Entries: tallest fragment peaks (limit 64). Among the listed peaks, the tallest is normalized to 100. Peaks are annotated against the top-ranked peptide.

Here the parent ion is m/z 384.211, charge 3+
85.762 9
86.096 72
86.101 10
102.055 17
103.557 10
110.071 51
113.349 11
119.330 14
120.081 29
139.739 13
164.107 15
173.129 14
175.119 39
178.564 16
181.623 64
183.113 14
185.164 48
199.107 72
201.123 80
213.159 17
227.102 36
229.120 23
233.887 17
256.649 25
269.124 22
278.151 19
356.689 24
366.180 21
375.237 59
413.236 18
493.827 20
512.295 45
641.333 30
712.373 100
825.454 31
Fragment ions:
m/z 175.12: y1
m/z 375.24: y3
m/z 512.30: y4
m/z 256.65: y4++
m/z 641.33: y5
m/z 712.37: y6
m/z 356.69: y6++
m/z 825.45: y7
m/z 413.24: y7++
m/z 227.10: b2
m/z 199.11: a2
m/z 173.13: internal TV-CO
m/z 183.11: internal TV-H2O
m/z 185.16: internal VI-CO
m/z 201.12: internal TV
m/z 213.16: internal VI
m/z 229.12: internal EV
m/z 86.10: imm(L/I)
m/z 102.06: imm(E)
m/z 110.07: imm(H)
Sequence: PEVIAEHTVR (secure, 99%)
Molecular formula: C50H83N15O16
Calculated mass: 1149.6142 Da
Share of listed intensity explained: 74%
Termini: one end was not made by the enzyme

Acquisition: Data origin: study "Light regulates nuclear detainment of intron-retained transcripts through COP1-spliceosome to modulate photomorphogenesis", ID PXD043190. Origin (species): Arabidopsis thaliana. Conditions of this sample: genotype: DCS1 overexpression (YFP tag); treatment: immunoprecipitation bait DCS1 (YFP tag). Proteins were cut into peptides with trypsin. For these measurements the instrument was Orbitrap Fusion and fragmentation was done by HCD.